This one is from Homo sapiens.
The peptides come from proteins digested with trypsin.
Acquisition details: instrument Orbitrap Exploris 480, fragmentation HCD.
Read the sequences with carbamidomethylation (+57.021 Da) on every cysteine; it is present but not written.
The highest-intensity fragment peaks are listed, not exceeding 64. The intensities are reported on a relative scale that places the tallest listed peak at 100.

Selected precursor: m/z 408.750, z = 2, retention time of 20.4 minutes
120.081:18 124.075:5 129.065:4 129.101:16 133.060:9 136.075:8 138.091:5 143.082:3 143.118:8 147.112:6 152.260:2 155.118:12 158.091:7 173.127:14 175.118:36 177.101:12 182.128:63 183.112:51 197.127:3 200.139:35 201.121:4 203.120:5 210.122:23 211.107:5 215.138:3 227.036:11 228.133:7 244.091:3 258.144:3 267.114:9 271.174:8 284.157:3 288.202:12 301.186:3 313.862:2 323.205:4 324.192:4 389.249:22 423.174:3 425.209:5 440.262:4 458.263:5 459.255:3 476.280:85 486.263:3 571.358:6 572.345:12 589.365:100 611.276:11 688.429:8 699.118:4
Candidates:
#1 QVLSTLR, probability 99%
Mods: none; Molecular formula: C35H65N11O11; Intensity explained: 63%; Bond coverage: 6 of 6; Source protein: Armadillo repeat-containing protein 6 (ARMC6, Q6NXE6); Position in protein: 346-352; Observed mass: 815.485 Da
Fragment ions:
- y1, 175.118
- y2, 288.202
- y3, 389.249
- y4, 476.280
- y5, 589.365
- y6, 688.429
- b2, 228.133
- y1-NH3, 158.091
- y2-NH3, 271.174
- y4-NH3, 459.255
- y5-H2O, 571.358
- b2-H2O, 210.122
- b2-NH3, 211.107
- b3-H2O, 323.205
- b3-NH3, 324.192
- a2, 200.139
- int LS-CO, 173.127
- int LS-H2O, 183.112
- int TL-H2O, 197.127
- int LS, 201.121
- int TL, 215.138